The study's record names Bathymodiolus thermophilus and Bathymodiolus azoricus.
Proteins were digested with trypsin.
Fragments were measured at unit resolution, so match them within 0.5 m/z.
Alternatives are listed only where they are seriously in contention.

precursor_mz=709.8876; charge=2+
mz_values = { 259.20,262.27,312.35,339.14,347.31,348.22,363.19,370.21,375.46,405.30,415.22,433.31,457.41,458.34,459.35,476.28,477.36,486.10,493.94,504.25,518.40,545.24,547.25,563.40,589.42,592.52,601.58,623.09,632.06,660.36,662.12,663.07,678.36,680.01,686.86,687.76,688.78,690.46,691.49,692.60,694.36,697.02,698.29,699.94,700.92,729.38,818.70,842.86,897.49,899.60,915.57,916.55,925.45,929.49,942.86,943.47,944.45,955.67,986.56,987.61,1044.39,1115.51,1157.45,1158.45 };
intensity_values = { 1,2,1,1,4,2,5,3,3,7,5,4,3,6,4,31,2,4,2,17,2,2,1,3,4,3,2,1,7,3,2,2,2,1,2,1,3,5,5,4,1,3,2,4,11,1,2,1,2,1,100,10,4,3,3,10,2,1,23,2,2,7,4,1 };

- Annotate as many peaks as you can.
  262.27 y2; 476.28 y4; 589.42 y5; 690.46 y6; 915.57 y8; 986.56 y9; 660.36 y12^2; 433.31 b4; 504.25 b5; 729.38 b7; 943.47 b9; 897.49 y8-H2O; 415.22 b4-H2O; 925.45 b9-H2O; 405.30 a4; 700.92 p-H2O^2; 477.36 y4+i; 916.55 y8+i; 944.45 b9+i; 987.61 y9+i

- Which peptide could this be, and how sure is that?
  VGFEAPQTITLSR - very strong